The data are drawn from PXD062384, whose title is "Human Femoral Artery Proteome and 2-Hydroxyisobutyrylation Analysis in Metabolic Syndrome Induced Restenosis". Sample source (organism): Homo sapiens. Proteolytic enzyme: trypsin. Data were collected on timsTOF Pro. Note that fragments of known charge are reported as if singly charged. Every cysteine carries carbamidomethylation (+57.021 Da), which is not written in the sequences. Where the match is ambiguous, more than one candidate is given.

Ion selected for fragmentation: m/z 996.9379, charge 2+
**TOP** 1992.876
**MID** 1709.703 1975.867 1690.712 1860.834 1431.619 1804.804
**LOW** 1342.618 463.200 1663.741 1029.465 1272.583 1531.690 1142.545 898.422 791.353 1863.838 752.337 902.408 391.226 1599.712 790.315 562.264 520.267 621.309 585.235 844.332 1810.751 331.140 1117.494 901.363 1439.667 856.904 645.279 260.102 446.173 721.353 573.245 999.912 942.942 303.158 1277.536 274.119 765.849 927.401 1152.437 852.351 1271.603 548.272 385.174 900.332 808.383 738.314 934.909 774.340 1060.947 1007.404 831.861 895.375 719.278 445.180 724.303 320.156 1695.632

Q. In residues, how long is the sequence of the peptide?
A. It contains 17 residues.

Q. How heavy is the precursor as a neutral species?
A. 1991.861 Da, calculated as (m/z − 1.00728) × 2.

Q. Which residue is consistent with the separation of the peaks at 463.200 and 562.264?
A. Delta = 99.064; match: valine (V) (residue mass 99.068).

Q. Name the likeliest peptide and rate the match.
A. RPHETGGYMLECVCLGN
Reliability: confident, 99%

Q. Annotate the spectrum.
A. 1992.876: prec; 1690.712: b14; 1860.834: b16; 1431.619: b12; 463.200: y4; 1029.465: b9; 1142.545: b10; 898.422: b8; 902.408: b15^2; 391.226: b3; 562.264: y5; 520.267: b4; 621.309: b5; 446.173: y4-NH3; 765.849: b13^2; 1271.603: b11

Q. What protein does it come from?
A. Fibronectin (FN1, P02751), residues 156 to 172.

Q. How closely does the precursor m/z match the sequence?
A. Calculated m/z: 996.9399; error: -2.0 ppm.

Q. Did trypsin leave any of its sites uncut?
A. It has none.

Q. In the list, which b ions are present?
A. b3, b4, b5, b8, b9, b10, b11, b12, b13, b14, b15 and b16.